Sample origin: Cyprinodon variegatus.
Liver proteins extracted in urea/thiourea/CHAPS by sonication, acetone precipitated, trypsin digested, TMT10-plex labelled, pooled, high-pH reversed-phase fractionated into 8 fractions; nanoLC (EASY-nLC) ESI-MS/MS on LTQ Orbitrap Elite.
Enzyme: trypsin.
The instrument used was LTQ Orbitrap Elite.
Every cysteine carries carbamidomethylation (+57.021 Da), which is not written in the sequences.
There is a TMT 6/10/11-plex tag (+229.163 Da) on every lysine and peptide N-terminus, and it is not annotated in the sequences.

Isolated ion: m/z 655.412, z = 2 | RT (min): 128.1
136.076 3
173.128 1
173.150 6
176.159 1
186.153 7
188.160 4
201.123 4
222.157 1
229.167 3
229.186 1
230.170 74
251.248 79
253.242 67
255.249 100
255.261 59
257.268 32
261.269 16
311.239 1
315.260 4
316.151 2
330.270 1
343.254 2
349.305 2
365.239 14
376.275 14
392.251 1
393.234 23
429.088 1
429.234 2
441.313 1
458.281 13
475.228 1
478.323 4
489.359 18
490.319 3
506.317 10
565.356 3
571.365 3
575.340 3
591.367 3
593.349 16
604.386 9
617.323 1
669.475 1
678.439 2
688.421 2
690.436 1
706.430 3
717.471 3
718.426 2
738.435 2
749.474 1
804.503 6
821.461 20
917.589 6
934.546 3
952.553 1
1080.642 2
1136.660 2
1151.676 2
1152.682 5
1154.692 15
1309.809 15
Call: YLSIDLK (confidence 50%); alternatively YLSLDLK (confidence 50%)
These differ only by I and L, which have the same mass.
Neutral mass: 1308.809 Da
Identified fragments, assuming the first: whole tag = 230.170; b1 = 393.234; b5 = 821.461; y2 = 489.359; b3 = 593.349; prec = 1309.809; y1 = 376.275; a1 = 365.239; b2 = 506.317; y3 = 604.386; y5 = 804.503; y6 = 917.589; a2 = 478.323; y4 = 717.471; b6 = 934.546; b4 = 706.430; b3-H2O = 575.340; a3 = 565.356; imm Y = 136.076; internal-SID = 316.151; a4 = 678.439; internal-LSID = 429.234; b4-H2O = 688.421